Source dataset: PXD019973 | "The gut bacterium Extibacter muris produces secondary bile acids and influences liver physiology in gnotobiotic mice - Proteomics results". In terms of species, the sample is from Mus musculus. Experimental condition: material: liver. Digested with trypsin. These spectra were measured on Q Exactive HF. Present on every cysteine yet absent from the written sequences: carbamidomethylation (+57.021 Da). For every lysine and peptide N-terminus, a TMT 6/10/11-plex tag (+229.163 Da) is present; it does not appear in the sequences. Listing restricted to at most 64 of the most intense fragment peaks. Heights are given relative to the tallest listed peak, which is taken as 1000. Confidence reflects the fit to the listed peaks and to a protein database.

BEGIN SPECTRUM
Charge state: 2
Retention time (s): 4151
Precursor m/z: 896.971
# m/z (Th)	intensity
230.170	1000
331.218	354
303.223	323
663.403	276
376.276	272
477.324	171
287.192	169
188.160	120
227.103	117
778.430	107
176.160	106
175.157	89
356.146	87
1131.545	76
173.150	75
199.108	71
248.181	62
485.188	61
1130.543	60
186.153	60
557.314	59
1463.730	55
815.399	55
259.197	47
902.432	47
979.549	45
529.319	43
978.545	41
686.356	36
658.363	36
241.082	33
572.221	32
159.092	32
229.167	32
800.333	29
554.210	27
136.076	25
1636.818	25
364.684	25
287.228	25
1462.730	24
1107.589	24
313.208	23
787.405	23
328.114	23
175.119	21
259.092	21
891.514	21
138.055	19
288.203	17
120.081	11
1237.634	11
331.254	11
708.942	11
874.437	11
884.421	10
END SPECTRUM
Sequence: TPEEESIDWTK
Probability: 0.99
Mods: only the fixed ones; Elemental formula: C74[13C]8H127N15[15N]2O27; Theoretical neutral mass: 1791.9296 Da; Bonds covered: 9 of 10; Protein: Vesicular integral-membrane protein VIP36 (Lman2, Q9DBH5); Order not shown by the fragments: P2-E3
Fragment ions:
- imm. W, 159.09
- int PE-CO, 199.11
- int PE, 227.10
- tag ion, 230.17
- int EE-H2O, 241.08
- int EE, 259.09
- a1, 303.22
- b1, 331.22
- int PEE, 356.15
- y1, 376.28
- y2, 477.32
- int PEEE, 485.19
- a3, 529.32
- b3, 557.31
- int PEEES, 572.22
- a4, 658.36
- y3, 663.40
- b4, 686.36
- y4, 778.43
- a5, 787.41
- b5, 815.40
- a6, 874.44
- b6-H2O, 884.42
- y5, 891.51
- b6, 902.43
- y6, 978.55
- y6 iso1, 979.55
- y7, 1107.59
- b8, 1130.54
- b8 iso1, 1131.55
- y10, 1462.73